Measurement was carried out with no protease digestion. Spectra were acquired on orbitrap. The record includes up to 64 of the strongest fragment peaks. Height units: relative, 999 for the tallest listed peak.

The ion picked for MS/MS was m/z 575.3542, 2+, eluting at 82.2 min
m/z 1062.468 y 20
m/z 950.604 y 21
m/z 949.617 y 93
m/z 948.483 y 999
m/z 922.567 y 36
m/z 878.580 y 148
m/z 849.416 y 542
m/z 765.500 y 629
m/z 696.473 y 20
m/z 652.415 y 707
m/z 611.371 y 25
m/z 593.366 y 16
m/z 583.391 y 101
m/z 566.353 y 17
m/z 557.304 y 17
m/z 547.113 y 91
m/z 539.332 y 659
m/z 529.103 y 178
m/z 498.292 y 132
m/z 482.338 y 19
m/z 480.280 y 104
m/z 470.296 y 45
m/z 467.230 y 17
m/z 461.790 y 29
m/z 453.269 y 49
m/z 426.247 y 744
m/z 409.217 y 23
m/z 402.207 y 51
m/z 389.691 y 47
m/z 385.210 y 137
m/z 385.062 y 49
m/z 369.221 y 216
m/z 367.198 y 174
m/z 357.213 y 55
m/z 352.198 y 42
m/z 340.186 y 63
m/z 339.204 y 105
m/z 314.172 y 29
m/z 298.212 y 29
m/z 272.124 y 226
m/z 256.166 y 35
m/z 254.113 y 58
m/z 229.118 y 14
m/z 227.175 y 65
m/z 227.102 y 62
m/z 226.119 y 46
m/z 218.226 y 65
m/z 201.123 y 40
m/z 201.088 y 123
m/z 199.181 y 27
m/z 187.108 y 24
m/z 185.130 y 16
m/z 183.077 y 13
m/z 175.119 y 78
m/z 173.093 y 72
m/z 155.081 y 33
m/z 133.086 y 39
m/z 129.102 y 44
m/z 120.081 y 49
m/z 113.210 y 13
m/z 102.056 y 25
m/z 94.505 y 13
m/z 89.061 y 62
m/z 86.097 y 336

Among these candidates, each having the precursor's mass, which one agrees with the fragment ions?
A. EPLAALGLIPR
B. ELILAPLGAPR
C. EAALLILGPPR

Best fit: C
Tally of matched b and y ions: 3 for A, 1 for B and 13 for C.

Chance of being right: 0.99
Assignments:
ion	m/z
immonium L/I	86.097
a1	102.056
int(GP)	155.081
a2	173.093
y1	175.119
b2-H2O	183.077
int(AL)	185.130
int(LL-CO)	199.181
b2	201.088
int(LL)	227.175
b3-H2O	254.113
int(AAL)	256.166
b3	272.124
int(ALL)	298.212
y3-NH3	352.198
a4	357.213
b4-H2O	367.198
y3	369.221
b4	385.210
y4-NH3	409.217
y4	426.247
a5	470.296
b5-H2O	480.280
b5	498.292
y5	539.332
p-H2O++	566.353
b6-H2O	593.366
b6	611.371
y6	652.415
y7	765.500
y8	878.580
y9	949.617